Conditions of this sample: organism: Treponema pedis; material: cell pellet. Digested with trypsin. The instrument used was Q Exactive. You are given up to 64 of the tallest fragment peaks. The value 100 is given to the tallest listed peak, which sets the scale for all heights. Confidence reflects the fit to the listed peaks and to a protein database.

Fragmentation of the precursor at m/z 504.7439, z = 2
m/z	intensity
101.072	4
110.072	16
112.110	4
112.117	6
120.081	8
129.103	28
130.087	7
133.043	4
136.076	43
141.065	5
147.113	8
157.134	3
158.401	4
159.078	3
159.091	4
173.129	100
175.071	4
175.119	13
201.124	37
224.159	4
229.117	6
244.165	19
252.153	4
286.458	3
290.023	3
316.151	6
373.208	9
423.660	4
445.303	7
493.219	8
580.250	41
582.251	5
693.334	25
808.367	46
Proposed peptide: SLDLSGC[+57.0215]TR 0.99
Modifications: carbamidomethylation on C7
Calculated mass: 1007.4706 Da
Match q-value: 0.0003
Measured neutral mass: 1007.473 Da
Residues the ladder does not order: S1-L2, G6-T8
Fragment annotation: 133.043 = imm. C(cam); 173.129 = a2+; 175.119 = y1+; 201.124 = b2+; 229.117 = int. LD; 316.151 = b3+; 493.219 = y4+; 580.250 = y5+; 693.334 = y6+; 808.367 = y7+